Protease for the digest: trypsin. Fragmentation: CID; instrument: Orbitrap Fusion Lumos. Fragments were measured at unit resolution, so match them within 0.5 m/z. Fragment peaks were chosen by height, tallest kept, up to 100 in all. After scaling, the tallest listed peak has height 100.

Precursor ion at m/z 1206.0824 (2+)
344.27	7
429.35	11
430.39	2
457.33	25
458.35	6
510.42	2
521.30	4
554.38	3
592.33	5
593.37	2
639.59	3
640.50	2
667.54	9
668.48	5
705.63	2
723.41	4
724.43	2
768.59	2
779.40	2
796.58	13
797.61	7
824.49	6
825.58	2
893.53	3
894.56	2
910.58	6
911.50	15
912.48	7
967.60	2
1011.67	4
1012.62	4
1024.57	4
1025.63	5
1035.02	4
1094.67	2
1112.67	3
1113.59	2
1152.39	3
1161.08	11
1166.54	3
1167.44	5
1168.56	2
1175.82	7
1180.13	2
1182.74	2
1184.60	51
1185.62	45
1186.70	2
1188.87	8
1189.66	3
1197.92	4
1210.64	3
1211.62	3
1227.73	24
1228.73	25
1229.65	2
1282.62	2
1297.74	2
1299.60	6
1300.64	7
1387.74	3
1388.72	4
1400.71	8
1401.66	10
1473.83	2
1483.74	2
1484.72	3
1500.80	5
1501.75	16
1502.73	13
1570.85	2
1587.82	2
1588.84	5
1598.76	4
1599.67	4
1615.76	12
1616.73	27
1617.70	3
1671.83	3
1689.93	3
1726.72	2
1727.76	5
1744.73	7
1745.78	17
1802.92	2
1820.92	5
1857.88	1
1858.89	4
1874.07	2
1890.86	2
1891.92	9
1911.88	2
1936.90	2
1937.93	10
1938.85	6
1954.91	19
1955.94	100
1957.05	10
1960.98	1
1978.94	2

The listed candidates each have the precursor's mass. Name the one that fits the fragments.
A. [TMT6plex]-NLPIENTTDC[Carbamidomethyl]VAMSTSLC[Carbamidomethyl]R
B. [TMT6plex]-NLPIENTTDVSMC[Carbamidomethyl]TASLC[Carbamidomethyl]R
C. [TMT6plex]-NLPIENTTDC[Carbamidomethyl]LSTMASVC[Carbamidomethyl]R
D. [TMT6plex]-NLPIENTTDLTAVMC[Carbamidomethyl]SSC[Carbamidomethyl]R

Choice C ([TMT6plex]-NLPIENTTDC[Carbamidomethyl]LSTMASVC[Carbamidomethyl]R). Tally of matched b and y ions: 21 for A, 18 for B, 27 for C and 18 for D.

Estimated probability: 99%
Assigned peaks: 344.27 [b1], 429.35 [a2], 457.33 [b2], 458.35 [b2 isotope], 521.30 [y4], 554.38 [b3], 592.33 [y5], 593.37 [y5 isotope], 639.59 [a4], 667.54 [b4], 668.48 [b4 isotope], 723.41 [y6], 724.43 [y6 isotope], 768.59 [a5], 796.58 [b5], 797.61 [b5 isotope], 824.49 [y7], 825.58 [y7 isotope], 910.58 [b6], 911.50 [y8], 912.48 [y8 isotope], 1011.67 [b7], 1024.57 [y9], 1094.67 [b8-H2O], 1112.67 [b8], 1113.59 [b8 isotope], 1166.54 [y10-H2O], 1184.60 [y10], 1185.62 [y10 isotope], 1210.64 [b9-NH3], 1227.73 [b9], 1299.60 [y11], 1387.74 [b10], 1400.71 [y12], 1484.72 [y13-NH3], 1500.80 [b11], 1501.75 [y13], 1502.73 [y13 isotope], 1570.85 [b12-NH3], 1598.76 [y14-NH3], 1599.67 [y14-NH3 isotope], 1615.76 [y14], 1671.83 [b13-NH3], 1726.72 [y15-H2O], 1727.76 [y15-NH3], 1744.73 [y15], 1802.92 [b14-NH3], 1890.86 [b15], 1936.90 [y17-H2O], 1937.93 [y17-NH3], 1938.85 [y17-NH3 isotope], 1954.91 [y17], 1960.98 [b16-NH3]